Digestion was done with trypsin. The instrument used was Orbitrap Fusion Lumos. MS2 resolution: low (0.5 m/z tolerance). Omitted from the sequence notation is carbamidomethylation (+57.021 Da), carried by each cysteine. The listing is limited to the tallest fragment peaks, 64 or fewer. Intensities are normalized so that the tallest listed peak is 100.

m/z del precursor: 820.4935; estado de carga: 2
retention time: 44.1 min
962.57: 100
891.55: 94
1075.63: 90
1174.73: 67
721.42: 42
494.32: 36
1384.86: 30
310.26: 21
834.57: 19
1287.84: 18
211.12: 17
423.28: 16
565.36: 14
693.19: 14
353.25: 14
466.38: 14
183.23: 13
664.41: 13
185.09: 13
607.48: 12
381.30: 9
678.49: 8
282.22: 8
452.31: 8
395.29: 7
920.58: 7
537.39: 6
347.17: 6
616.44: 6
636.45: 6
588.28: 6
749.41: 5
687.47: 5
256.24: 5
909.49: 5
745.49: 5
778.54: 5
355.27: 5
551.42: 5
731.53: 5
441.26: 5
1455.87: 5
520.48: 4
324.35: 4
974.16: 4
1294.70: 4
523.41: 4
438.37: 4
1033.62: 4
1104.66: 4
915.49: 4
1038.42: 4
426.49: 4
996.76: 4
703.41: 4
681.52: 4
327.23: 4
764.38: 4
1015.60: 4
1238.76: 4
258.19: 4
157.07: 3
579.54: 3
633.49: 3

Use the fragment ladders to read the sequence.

Precursor m/z 820.4935 at 2+ works out to 1638.972 Da neutral mass.

From a start of water plus a proton (19.018), the y ions read from the C-terminal end:
y? 347.17: +328.15 = residues left unassigned
y? 494.32: +147.15 = F
y? 607.48: +113.16 = L/I
y? 664.41: +56.93 = G
y? 721.42: +57.01 = G
y? 834.57: +113.15 = L/I
y? 891.55: +56.98 = G
y? 962.57: +71.02 = A
y? 1075.63: +113.06 = L/I
y? 1174.73: +99.10 = V
y? 1287.84: +113.11 = L/I
y? 1384.86: +97.02 = P
y? 1455.87: +71.01 = A
From: last y ion; to: whole peptide (MH+); difference: 184.11 = possibly A + L/I, or P + S (order not shown)

From a start of one proton (1.007), the b ions read from the N-terminal end:
b2 185.09: +184.08 = possibly A + L/I, or P + S (order not shown)
b3 256.24: +71.15 = A
b4 353.25: +97.01 = P
b5 466.38: +113.13 = L/I
b6 565.36: +98.98 = V
b7 678.49: +113.13 = L/I
b8 749.41: +70.92 = A
b? 1033.62: +284.21 = possibly F + H, or H + M(+15.99), or K/Q + R (order not shown)

These singly charged ions give only part of the sequence: <184.08>APLVLAGLGGLF<328.15>. L stands for leucine or isoleucine, which have the same mass.

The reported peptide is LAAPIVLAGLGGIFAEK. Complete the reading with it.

184.08 Da is LA, whose residues add up to 184.121.
328.15 Da is AEK, whose residues add up to 328.175.
Total: 1638.971 Da calculated, 1638.972 Da from the precursor.

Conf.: 99%
Peaks accounted for: b2 = 185.09, b3 = 256.24, y2-18 = 258.19, y3 = 347.17, b4 = 353.25, a5 = 438.37, b5 = 466.38, y4 = 494.32, a6 = 537.39, b6 = 565.36, y5 = 607.48, y6 = 664.41, b7 = 678.49, y14^2 = 693.19, y7-18 = 703.41, y7 = 721.42, b8-18 = 731.53, b8 = 749.41, a9 = 778.54, y8 = 834.57, y9 = 891.55, y10 = 962.57, b12-18 = 1015.60, b12 = 1033.62, y11 = 1075.63, y12 = 1174.73, y13 = 1287.84, y14 = 1384.86, y15 = 1455.87